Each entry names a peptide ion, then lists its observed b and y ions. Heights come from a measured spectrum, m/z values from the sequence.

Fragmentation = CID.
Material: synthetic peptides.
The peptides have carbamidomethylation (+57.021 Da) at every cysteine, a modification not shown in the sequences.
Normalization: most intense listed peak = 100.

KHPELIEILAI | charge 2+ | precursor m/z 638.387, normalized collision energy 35
203.139 2 y2
266.161 2 b2
303.174 1 b5++
316.223 2 y3
363.214 1 b3
424.237 1 b7++
429.307 2 y4
480.779 9 b8++
492.257 2 b4
537.321 31 b9++
558.350 12 y5
572.840 100 b10++
574.340 4 y10++
605.341 4 b5
671.434 1 y6
718.425 7 b6
784.518 1 y7
847.467 3 b7
913.560 1 y8
960.551 7 b8
1010.613 4 y9
1073.635 10 b9
1144.672 3 b10
1147.672 1 y10

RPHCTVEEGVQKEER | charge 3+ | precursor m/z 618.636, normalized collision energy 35
175.119 2 y1
196.114 1 b3++
217.106 1 y3++
254.161 36 b2
276.129 3 b4++
281.153 3 y4++
304.162 50 y2
326.653 8 b5++
345.182 3 y5++
376.187 1 b6++
391.220 5 b3
394.717 4 y6++
423.227 35 y7++
433.204 23 y3
487.749 18 y8++
505.230 16 b8++
533.740 52 b9++
551.251 10 b4
552.270 17 y9++
561.299 45 y4
583.275 17 b10++
647.304 10 b11++
652.298 13 b5
652.328 13 y11++
689.358 52 y5
711.351 2 b12++
732.343 10 y12++
751.367 19 b6
775.873 100 b13++
788.426 12 y6
800.873 16 y13++
840.394 21 b14++
845.448 24 y7
849.399 21 y14++
880.409 31 b7
974.490 16 y8
1009.452 30 b8
1066.474 11 b9
1103.533 14 y9
1165.542 12 b10
1202.601 1 y10
1293.600 2 b11
1303.649 4 y11

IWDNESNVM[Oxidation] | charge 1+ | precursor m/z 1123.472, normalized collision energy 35
379.165 1 y3
415.198 1 b3
466.197 7 y4
529.241 1 b4
595.239 4 y5
658.283 11 b5
709.282 6 y6
745.315 5 b6
824.309 24 y7
859.358 15 b7
958.427 100 b8
1010.388 2 y8

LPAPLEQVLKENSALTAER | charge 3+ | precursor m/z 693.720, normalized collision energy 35
211.144 2 b2
282.181 3 b3
295.169 1 y5++
304.162 1 y2
375.199 3 y3
379.234 1 b4
431.225 1 y8++
476.246 7 y4
492.318 1 b5
495.746 2 y9++
559.794 7 y10++
589.330 12 y5
609.858 3 b11++
616.336 7 y11++
621.361 2 b6
660.367 9 y6
665.870 7 y12++
666.880 8 b12++
710.396 1 b13++
729.899 4 y13++
745.914 1 b14++
747.400 10 y7
749.419 6 b7
794.420 7 y14++
848.488 10 b8
850.963 5 y15++
852.980 2 b16++
861.442 8 y8
888.499 1 b17++
899.489 100 y16++
935.007 60 y17++
953.020 3 b18++
961.572 6 b9
983.534 20 y18++
990.485 7 y9
1089.667 1 b10
1118.580 2 y10
1218.709 1 b11
1231.664 1 y11
1332.752 1 b12
1458.791 1 y13
1490.821 1 b14
1603.905 1 b15

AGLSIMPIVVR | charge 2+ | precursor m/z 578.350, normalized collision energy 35
175.119 2 y1
242.150 4 b3
274.187 5 y2
292.200 1 y5++
329.182 8 b4
357.720 1 y6++
373.256 4 y3
414.262 8 y7++
442.266 35 b5
457.778 2 y8++
486.340 1 y4
514.320 10 y9++
542.831 1 y10++
573.307 1 b6
583.393 30 y5
670.359 1 b7
714.433 100 y6
783.443 2 b8
827.517 26 y7
882.512 4 b9
914.549 24 y8
981.580 3 b10
1027.633 1 y9
1084.655 1 y10

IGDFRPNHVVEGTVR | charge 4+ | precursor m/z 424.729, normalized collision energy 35
171.113 5 b2
175.119 4 y1
216.632 1 y4++
274.187 2 y2
281.153 1 y5++
286.140 13 b3
295.158 2 b5++
299.503 1 y8+++
313.159 2 b8+++
330.687 6 y6++
337.517 2 y9+++
343.685 1 b6++
369.868 10 y10+++
375.235 2 y3
379.205 29 b10+++
400.706 1 b7++
432.257 12 y4
433.208 5 b4
441.226 1 b12+++
448.751 5 y8++
469.236 29 b8++
470.925 100 y12+++
505.773 2 y9++
507.932 1 b14+++
554.299 2 y10++
561.299 33 y5
568.304 6 b10++
589.309 5 b5
632.825 1 b11++
660.367 22 y6
661.336 8 b12++
686.362 1 b6
711.860 1 b13++
759.436 2 y7
761.394 1 b14++
763.397 1 y13++
800.405 1 b7
896.495 1 y8
937.464 1 b8

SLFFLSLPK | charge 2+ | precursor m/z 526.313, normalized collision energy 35
201.123 24 b2
244.166 19 y2
279.186 1 y5++
348.192 17 b3
352.721 1 y6++
357.250 15 y3
426.255 47 y7++
444.282 20 y4
482.797 1 y8++
495.260 7 b4
557.366 17 y5
608.344 9 b5
695.376 10 b6
704.434 38 y6
808.460 9 b7
851.503 100 y7
905.513 1 b8
964.587 1 y8

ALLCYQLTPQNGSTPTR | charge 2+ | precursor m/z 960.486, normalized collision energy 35
276.167 1 y2
298.213 1 b3
373.219 22 y3
430.715 3 y8++
458.243 3 b4
474.267 14 y4
561.299 6 y5
586.307 1 y11++
618.321 16 y6
621.307 8 b5
650.336 1 y12++
731.868 1 y13++
732.363 20 y7
749.365 22 b6
811.883 16 y14++
860.422 7 y8
862.449 58 b7
957.475 6 y9
963.497 3 b8
1058.522 100 y10
1060.550 2 b9
1171.607 39 y11
1188.608 6 b10
1299.665 17 y12
1302.651 8 b11
1446.705 9 b13
1462.729 9 y13
1547.752 16 b14
1735.843 1 y15

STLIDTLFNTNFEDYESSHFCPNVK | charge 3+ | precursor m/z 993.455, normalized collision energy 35
302.171 2 b3
309.157 1 y5++
360.224 1 y3
415.255 5 b4
451.221 2 y7++
457.277 5 y4
494.737 4 y8++
530.282 9 b5
538.253 6 y9++
617.308 3 y5
631.330 6 b6
684.306 2 y11++
744.414 14 b7
764.376 6 y6
806.341 5 y13++
879.875 7 y14++
891.482 9 b8
901.435 5 y7
936.896 11 y15++
988.467 1 y8
1005.525 3 b9
1044.442 36 y17++
1075.499 4 y9
1106.573 5 b10
1107.995 4 b19++
1117.976 100 y18++
1174.518 28 y19++
1181.529 2 b20++
1204.542 2 y10
1220.616 2 b11
1225.042 12 y20++
1282.555 46 y21++
1310.071 4 b22++
1339.097 2 y22++
1367.092 2 b23++
1367.605 3 y11
1367.684 3 b12
1395.639 3 y23++
1482.632 4 y12
1496.727 1 b13
1611.674 2 y13
1611.754 2 b14
1758.743 1 y14
1774.817 1 b15

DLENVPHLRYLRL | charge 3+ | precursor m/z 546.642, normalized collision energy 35
201.147 12 y3++
229.118 10 b2
288.203 1 y2
358.161 12 b3
401.287 3 y3
403.196 3 b7++
417.271 8 y6++
472.204 32 b4
485.801 5 y7++
534.327 40 y8++
537.788 100 b9++
564.350 2 y4
571.272 5 b5
583.861 9 y9++
619.320 3 b10++
640.883 12 y10++
668.325 2 b6
675.862 4 b11++
705.404 40 y11++
720.452 3 y5
753.912 18 b12++
761.946 4 y12++
805.384 1 b7
833.536 5 y6
918.468 1 b8
1166.716 1 y9